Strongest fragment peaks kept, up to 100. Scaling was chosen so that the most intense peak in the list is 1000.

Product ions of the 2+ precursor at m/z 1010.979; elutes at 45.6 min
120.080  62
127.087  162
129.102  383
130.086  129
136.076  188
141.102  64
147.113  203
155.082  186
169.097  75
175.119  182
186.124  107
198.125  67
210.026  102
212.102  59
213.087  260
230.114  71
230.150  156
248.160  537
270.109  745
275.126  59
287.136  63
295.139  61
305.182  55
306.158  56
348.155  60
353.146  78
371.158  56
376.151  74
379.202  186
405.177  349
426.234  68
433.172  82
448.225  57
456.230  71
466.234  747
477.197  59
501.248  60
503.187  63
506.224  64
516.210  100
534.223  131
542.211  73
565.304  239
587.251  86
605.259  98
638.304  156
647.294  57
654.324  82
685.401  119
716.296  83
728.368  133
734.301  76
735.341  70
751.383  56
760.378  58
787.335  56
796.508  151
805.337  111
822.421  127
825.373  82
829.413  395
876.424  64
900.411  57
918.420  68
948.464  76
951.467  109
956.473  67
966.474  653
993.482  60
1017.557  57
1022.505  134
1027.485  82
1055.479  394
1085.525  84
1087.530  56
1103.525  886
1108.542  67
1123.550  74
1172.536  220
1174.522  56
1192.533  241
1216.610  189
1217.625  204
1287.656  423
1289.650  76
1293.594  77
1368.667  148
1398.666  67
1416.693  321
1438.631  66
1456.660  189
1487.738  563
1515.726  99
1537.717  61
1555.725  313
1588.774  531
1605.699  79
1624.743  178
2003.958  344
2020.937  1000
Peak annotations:
147.113 y(1) +K
248.160 y(2) +T
379.202 y(3) +M
466.234 y(4) +S
565.304 y(5) +V
728.368 y(6) +Y
829.413 y(7) +T
966.474 y(8) +H
1103.525 y(9) +H
1216.610 y(10) +L
1287.656 y(11) +A
1416.693 y(12) +E
1487.738 y(13) +A
1588.774 y(14) +T
876.424 y(15)++ +Y
155.082 b(2) +GP
270.109 b(3) +D
433.172 b(4) +Y
534.223 b(5) +T
605.259 b(6) +A
734.301 b(7) +E
805.337 b(8) +A
918.420 b(9) +L
1055.479 b(10) +H
1192.533 b(11) +H
1293.594 b(12) +T
647.294 b(12)++
1456.660 b(13) +Y
1555.725 b(14) +V
129.102 y(1)-H2O
130.086 y(1)-NH3
230.150 y(2)-H2O
448.225 y(4)-H2O
948.464 y(8)-H2O
1085.525 y(9)-H2O
1398.666 y(12)-H2O
516.210 b(5)-H2O
587.251 b(6)-H2O
716.296 b(7)-H2O
787.335 b(8)-H2O
900.411 b(9)-H2O
1174.522 b(11)-H2O
1438.631 b(13)-H2O
1537.717 b(14)-H2O
1624.743 b(15)-H2O
127.087 a(2)
405.177 a(4)
506.224 a(5)
1027.485 a(10)
2020.937 p
213.087 int. PD
275.126 int. HH
376.151 int. PDY
477.197 int. PDYT
501.248 int. HTYV
136.076 imm(Y)
Call: GPDYTAEALHHTYVSMTK, firm, 99%
Theoretical neutral mass: 2019.9360 Da
Explained intensity: 75%
Bond coverage: 16 of 17
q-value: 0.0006
From protein: Nitric-oxide reductase (MELA_02433, A0A564ZL32)
Protein positions: 100-117
Order not shown by the fragments: G1-P2
Probable second peptide in the scan: TKGGYFPVPPQDSVQDMR (2+), giving y(1) 175.119, y(2) 306.158, b(6) 654.324, b(7) 751.383, y(10) 1172.536, y(12) 1368.667, y(13) 1515.726

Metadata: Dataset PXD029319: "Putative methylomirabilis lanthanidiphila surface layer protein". The sample was prepared from Candidatus Methylomirabilis lanthanidiphila. SDS-boiled, ultracentrifuged S-layer enrichment; urea denaturation, DTT/iodoacetamide, trypsin or chymotrypsin digestion, Oasis HLB desalting; nanoLC C18 gradient, Q Exactive Plus, Top10 DDA. The sample: material: enriched S-layer patches from bioreactor enrichment culture; medium: nitrite mineral medium with methane; extract: S-layer enrichment (SDS boiling, ultracentrifugation). enzyme=trypsin.